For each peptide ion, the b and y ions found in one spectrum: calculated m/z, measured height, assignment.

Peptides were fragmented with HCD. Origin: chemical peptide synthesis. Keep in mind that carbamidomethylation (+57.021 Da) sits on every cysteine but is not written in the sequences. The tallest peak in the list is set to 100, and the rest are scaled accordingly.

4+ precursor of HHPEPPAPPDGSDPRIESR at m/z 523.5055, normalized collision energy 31
	moz = 175.119, int = 2, label = y(1)
	moz = 262.151, int = 4, label = y(2)
	moz = 275.125, int = 12, label = b(2)
	moz = 299.640, int = 15, label = b(5)^2
	moz = 348.167, int = 4, label = b(6)^2
	moz = 379.219, int = 100, label = y(6)^2
	moz = 383.685, int = 3, label = b(7)^2
	moz = 442.553, int = 5, label = y(12)^3
	moz = 501.220, int = 9, label = b(4)
	moz = 504.278, int = 2, label = y(4)
	moz = 508.760, int = 5, label = y(9)^2
	moz = 530.934, int = 2, label = y(15)^3
	moz = 598.273, int = 5, label = b(5)
	moz = 606.299, int = 2, label = y(17)^3
	moz = 614.799, int = 23, label = y(11)^2
	moz = 663.326, int = 20, label = y(12)^2
	moz = 698.844, int = 3, label = y(13)^2
	moz = 747.371, int = 3, label = y(14)^2
	moz = 757.432, int = 4, label = y(6)
	moz = 766.363, int = 18, label = b(7)

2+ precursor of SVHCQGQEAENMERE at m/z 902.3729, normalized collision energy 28
	moz = 304.162, int = 10, label = y(2)
	moz = 324.167, int = 46, label = b(3)
	moz = 433.204, int = 3, label = y(3)
	moz = 484.197, int = 18, label = b(4)
	moz = 564.245, int = 6, label = y(4)
	moz = 612.256, int = 10, label = b(5)
	moz = 669.277, int = 4, label = b(6)
	moz = 678.288, int = 15, label = y(5)
	moz = 740.793, int = 6, label = y(12)^2
	moz = 797.336, int = 6, label = b(7)
	moz = 807.330, int = 10, label = y(6)
	moz = 809.323, int = 100, label = y(13)^2
	moz = 828.846, int = 3, label = b(14)^2
	moz = 858.857, int = 3, label = y(14)^2
	moz = 878.367, int = 18, label = y(7)
	moz = 926.378, int = 9, label = b(8)
	moz = 997.416, int = 3, label = b(9)
	moz = 1007.410, int = 10, label = y(8)
	moz = 1126.458, int = 4, label = b(10)
	moz = 1135.468, int = 9, label = y(9)
	moz = 1192.490, int = 32, label = y(10)
	moz = 1320.548, int = 26, label = y(11)
	moz = 1480.579, int = 39, label = y(12)
	moz = 1617.638, int = 3, label = y(13)

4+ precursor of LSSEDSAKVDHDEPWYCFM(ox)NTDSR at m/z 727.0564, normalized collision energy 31
	moz = 175.119, int = 10, label = y(1)
	moz = 201.123, int = 29, label = b(2)
	moz = 262.151, int = 83, label = y(2)
	moz = 370.156, int = 8, label = y(6)^2
	moz = 377.178, int = 24, label = y(3)
	moz = 417.198, int = 3, label = b(4)
	moz = 443.690, int = 18, label = y(7)^2
	moz = 478.226, int = 27, label = y(4)
	moz = 504.227, int = 3, label = b(14)^3
	moz = 523.705, int = 15, label = y(8)^2
	moz = 532.225, int = 7, label = b(5)
	moz = 566.253, int = 7, label = b(15)^3
	moz = 585.275, int = 3, label = b(11)^2
	moz = 592.269, int = 100, label = y(5)
	moz = 605.237, int = 5, label = y(9)^2
	moz = 642.789, int = 16, label = b(12)^2
	moz = 690.294, int = 4, label = b(7)
	moz = 707.310, int = 36, label = b(13)^2
	moz = 739.304, int = 62, label = y(6)
	moz = 739.311, int = 62, label = y(17)^3
	moz = 746.803, int = 10, label = y(11)^2
	moz = 755.836, int = 31, label = b(14)^2
	moz = 830.343, int = 8, label = y(20)^3
	moz = 848.876, int = 60, label = b(15)^2
	moz = 886.372, int = 61, label = y(7)
	moz = 930.408, int = 45, label = b(16)^2
	moz = 931.378, int = 18, label = y(23)^3
	moz = 1010.423, int = 26, label = b(17)^2
	moz = 1046.403, int = 34, label = y(8)
	moz = 1209.466, int = 10, label = y(9)
	moz = 1413.613, int = 14, label = b(13)

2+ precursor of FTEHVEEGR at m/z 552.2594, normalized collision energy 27
	moz = 175.119, int = 4, label = y(1)
	moz = 232.140, int = 43, label = y(2)
	moz = 249.123, int = 22, label = b(2)
	moz = 361.183, int = 19, label = y(3)
	moz = 363.680, int = 100, label = y(6)^2
	moz = 378.166, int = 3, label = b(3)
	moz = 428.201, int = 81, label = y(7)^2
	moz = 478.725, int = 91, label = y(8)^2
	moz = 490.226, int = 74, label = y(4)
	moz = 515.225, int = 32, label = b(4)
	moz = 589.294, int = 83, label = y(5)
	moz = 614.293, int = 29, label = b(5)
	moz = 726.353, int = 61, label = y(6)
	moz = 743.336, int = 11, label = b(6)
	moz = 855.396, int = 46, label = y(7)
	moz = 872.378, int = 17, label = b(7)
	moz = 929.400, int = 2, label = b(8)
	moz = 956.443, int = 8, label = y(8)

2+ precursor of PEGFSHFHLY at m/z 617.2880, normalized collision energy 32
	moz = 182.081, int = 89, label = y(1)
	moz = 227.103, int = 88, label = b(2)
	moz = 284.124, int = 36, label = b(3)
	moz = 295.165, int = 34, label = y(2)
	moz = 401.680, int = 6, label = b(7)^2
	moz = 431.193, int = 6, label = b(4)
	moz = 432.224, int = 49, label = y(3)
	moz = 470.209, int = 100, label = b(8)^2
	moz = 504.240, int = 22, label = y(8)^2
	moz = 526.751, int = 32, label = b(9)^2
	moz = 579.293, int = 25, label = y(4)
	moz = 655.283, int = 31, label = b(6)
	moz = 716.352, int = 18, label = y(5)
	moz = 802.352, int = 64, label = b(7)
	moz = 803.383, int = 42, label = y(6)
	moz = 939.411, int = 33, label = b(8)
	moz = 950.452, int = 8, label = y(7)
	moz = 1007.473, int = 76, label = y(8)
	moz = 1052.495, int = 7, label = b(9)
	moz = 1136.516, int = 40, label = y(9)

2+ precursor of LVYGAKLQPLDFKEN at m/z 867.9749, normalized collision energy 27
	moz = 213.160, int = 44, label = b(2)
	moz = 262.103, int = 3, label = y(2)
	moz = 376.223, int = 6, label = b(3)
	moz = 390.198, int = 46, label = y(3)
	moz = 433.245, int = 8, label = b(4)
	moz = 504.282, int = 19, label = b(5)
	moz = 537.267, int = 58, label = y(4)
	moz = 599.845, int = 9, label = b(11)^2
	moz = 616.338, int = 6, label = y(10)^2
	moz = 632.377, int = 11, label = b(6)
	moz = 651.856, int = 3, label = y(11)^2
	moz = 652.294, int = 20, label = y(5)
	moz = 673.379, int = 4, label = b(12)^2
	moz = 680.367, int = 17, label = y(12)^2
	moz = 737.427, int = 6, label = b(13)^2
	moz = 745.461, int = 38, label = b(7)
	moz = 761.899, int = 73, label = y(13)^2
	moz = 765.378, int = 4, label = y(6)
	moz = 801.948, int = 91, label = b(14)^2
	moz = 811.433, int = 12, label = y(14)^2
	moz = 862.430, int = 88, label = y(7)
	moz = 873.519, int = 100, label = b(8)
	moz = 970.572, int = 8, label = b(9)
	moz = 990.489, int = 9, label = y(8)
	moz = 1083.656, int = 21, label = b(10)
	moz = 1103.573, int = 19, label = y(9)
	moz = 1198.683, int = 57, label = b(11)
	moz = 1231.668, int = 12, label = y(10)
	moz = 1302.705, int = 6, label = y(11)
	moz = 1345.751, int = 26, label = b(12)
	moz = 1359.727, int = 16, label = y(12)
	moz = 1473.846, int = 4, label = b(13)
	moz = 1522.790, int = 15, label = y(13)